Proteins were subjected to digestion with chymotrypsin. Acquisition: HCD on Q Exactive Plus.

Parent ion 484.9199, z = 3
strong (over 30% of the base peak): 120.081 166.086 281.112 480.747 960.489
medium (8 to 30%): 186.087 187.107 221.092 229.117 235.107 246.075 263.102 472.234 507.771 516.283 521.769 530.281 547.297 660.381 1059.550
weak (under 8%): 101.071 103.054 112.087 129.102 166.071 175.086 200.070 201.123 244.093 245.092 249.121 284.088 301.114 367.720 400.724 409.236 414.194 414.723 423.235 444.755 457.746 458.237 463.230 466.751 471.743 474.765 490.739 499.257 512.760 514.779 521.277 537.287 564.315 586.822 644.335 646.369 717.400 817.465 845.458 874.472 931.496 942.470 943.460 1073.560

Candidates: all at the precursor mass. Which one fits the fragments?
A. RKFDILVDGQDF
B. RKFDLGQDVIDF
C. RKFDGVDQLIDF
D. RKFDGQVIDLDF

B - RKFDLGQDVIDF. Tally of matched b and y ions: 6 for A, 13 for B, 7 for C and 7 for D.

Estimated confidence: 0.99
Ion assignments:
ion	m/z
Imm-Q	101.071
Imm-R-NH3	112.087
Imm-F	120.081
y1	166.086
internal GQ	186.087
internal DL-CO	201.123
internal DL	229.117
internal QD	244.093
y2-H2O	263.102
y2	281.112
internal GQD	301.114
internal DLGQ	414.194
b7-NH3 2+	414.723
b7 2+	423.235
b8-H2O 2+	471.743
b8-NH3 2+	472.234
b8 2+	480.747
b9-H2O 2+	521.277
b9-NH3 2+	521.769
b9 2+	530.281
b4	547.297
b10 2+	586.822
b11 2+	644.335
b5	660.381
b6	717.400
a7	817.465
b7	845.458
b8-H2O	942.470
b8-NH3	943.460
b8	960.489
b9	1059.550